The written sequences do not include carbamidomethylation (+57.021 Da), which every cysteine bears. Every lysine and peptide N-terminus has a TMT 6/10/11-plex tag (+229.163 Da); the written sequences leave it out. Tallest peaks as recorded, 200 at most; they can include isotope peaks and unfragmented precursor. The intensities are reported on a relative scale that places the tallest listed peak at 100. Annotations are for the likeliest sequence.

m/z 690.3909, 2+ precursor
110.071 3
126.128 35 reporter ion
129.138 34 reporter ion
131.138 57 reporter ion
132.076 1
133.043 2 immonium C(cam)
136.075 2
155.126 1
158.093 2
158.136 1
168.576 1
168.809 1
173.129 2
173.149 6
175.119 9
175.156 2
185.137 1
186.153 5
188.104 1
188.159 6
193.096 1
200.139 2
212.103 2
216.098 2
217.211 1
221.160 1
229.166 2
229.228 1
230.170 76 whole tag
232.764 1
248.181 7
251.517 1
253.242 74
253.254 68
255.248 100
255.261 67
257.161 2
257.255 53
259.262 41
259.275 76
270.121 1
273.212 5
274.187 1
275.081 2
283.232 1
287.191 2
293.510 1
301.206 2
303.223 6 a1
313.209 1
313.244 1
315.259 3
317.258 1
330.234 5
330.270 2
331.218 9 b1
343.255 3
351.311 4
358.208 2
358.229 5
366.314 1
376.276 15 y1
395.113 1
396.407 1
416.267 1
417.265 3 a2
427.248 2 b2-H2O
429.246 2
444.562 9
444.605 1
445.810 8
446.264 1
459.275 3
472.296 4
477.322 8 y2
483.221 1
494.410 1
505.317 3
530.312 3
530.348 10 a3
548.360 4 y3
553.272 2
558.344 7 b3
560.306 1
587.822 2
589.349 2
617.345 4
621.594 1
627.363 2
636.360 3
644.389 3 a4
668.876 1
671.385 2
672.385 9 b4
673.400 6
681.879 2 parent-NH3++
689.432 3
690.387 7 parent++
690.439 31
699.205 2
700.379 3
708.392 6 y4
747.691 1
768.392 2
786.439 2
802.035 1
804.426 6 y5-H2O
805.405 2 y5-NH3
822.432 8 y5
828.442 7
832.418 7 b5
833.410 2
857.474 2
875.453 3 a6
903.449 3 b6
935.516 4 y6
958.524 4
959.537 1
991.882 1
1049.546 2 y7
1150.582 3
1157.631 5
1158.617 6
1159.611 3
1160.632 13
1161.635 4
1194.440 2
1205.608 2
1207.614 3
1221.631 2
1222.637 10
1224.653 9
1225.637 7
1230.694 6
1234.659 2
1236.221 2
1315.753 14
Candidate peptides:
  TNLNCATK: probable
Error: +2.0 ppm
Cleavages seen: 7 of 7
Stretches of unproven order: none

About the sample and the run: Sample from Mytilus galloprovincialis. Recorded for this sample: material: oocytes; multiplexed conditions: seawater control, DMSO 1.5 M, ethylene glycol 1.5 M, each cryoprotectant with flash freezing or monitored slow freezing; fraction: 5. Proteolytic enzyme: trypsin. The spectra were recorded on LTQ Orbitrap Elite.